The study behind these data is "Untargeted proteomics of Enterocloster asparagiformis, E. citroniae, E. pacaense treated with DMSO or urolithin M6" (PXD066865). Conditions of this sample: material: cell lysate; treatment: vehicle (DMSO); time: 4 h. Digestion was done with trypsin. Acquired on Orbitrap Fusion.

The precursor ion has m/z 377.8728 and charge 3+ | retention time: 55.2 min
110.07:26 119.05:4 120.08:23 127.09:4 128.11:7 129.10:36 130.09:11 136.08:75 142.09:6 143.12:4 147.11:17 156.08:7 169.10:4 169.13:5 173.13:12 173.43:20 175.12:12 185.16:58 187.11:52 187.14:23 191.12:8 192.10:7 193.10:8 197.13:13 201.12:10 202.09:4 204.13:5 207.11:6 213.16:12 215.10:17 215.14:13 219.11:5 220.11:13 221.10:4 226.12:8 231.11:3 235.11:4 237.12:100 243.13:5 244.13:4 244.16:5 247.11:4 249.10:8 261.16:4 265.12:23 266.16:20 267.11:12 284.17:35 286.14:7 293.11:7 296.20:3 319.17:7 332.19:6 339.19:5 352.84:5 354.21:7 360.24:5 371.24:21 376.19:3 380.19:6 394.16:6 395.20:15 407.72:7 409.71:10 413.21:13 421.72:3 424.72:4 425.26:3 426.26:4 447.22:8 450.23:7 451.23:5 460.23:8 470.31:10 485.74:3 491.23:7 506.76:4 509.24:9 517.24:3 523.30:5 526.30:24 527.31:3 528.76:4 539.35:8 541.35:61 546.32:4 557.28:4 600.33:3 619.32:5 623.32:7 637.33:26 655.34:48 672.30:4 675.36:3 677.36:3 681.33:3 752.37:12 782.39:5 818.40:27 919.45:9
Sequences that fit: {"LVTYEIEHK": "99%"}
Mods: none | Error: -0.5 ppm | Backbone bonds with an ion: 7 of 8 | Observed mass: 1130.597 Da | Order taken from the database: L1-V2
Ions assigned:
136.08 → imm Y
185.16 → a2
655.34 → y5
129.10 → y1-H2O
284.17 → y2
818.40 → y6
637.33 → y5-H2O
110.07 → imm H
526.30 → y4
266.16 → y2-H2O
147.11 → y1
395.20 → y3-H2O
413.21 → y3
213.16 → b2
130.09 → y1-NH3
409.71 → y6^2+
919.45 → y7
509.24 → internal EIEH
460.23 → y7^2+
319.17 → y5-H2O^2+
380.19 → internal IEH
207.11 → y3^2+
394.16 → internal TYE
451.23 → y7-H2O^2+
296.20 → b3-H2O